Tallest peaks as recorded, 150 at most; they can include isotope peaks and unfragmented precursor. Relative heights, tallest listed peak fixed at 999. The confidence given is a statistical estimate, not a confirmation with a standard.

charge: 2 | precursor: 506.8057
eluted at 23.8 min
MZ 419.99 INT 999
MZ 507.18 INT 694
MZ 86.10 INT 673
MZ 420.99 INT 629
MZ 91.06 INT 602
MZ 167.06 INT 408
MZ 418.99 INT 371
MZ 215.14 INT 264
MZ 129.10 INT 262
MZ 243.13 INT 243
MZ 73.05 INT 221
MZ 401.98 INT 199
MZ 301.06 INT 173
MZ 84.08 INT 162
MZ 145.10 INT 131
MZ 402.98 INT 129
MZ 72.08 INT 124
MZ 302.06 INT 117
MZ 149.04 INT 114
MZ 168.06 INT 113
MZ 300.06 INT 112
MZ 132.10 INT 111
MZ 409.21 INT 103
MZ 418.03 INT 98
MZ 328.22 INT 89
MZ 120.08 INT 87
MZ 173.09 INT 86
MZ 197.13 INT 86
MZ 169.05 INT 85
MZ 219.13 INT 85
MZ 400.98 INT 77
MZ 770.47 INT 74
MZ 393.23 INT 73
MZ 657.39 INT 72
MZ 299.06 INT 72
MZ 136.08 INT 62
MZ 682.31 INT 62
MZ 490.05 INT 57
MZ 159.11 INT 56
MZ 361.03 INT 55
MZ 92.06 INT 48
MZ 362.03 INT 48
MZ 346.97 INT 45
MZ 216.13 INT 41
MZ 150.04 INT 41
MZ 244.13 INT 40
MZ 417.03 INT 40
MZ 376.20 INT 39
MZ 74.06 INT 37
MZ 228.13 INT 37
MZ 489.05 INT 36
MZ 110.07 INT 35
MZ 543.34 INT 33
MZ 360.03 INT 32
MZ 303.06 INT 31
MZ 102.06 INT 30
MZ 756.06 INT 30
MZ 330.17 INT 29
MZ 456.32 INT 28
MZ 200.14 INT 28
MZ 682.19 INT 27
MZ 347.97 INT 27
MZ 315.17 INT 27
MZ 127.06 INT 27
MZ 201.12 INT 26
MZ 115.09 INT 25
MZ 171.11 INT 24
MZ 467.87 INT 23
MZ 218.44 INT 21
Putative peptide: LEINSKPVL (0.99)
Chemical formula: C46H81N11O14
Monoisotopic mass: 1011.5964 Da
Precursor mass error: +0.4 ppm
Explained intensity: 21%
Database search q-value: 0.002
Protein match: Suppressor of fused homolog (SUFU, Q9UMX1)
Residues: 316-324
Organism: Homo sapiens
Order taken from the database: L1-E2, N4-K6, P7-V8
Annotated peaks:
ion	m/z
imm. V	72.08
imm. K-NH3	84.08
imm. L/I	86.10
imm. E	102.06
y1+	132.10
a2+	215.14
b2+	243.13
int INS	315.17
y3+	328.22
int NSK	330.17
y6+	657.39
y7+	770.47

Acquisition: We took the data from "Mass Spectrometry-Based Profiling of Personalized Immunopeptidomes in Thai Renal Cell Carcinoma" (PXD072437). Taxonomy: Homo sapiens. Sample details: material: kidney tumour tissue; clinical group: renal cell carcinoma; extract: HLA class I immunopeptides (W6/32 immunoprecipitation); fraction: 3. Was there a digestion step? No, the peptides were measured without protease treatment. Measured on Q Exactive HF.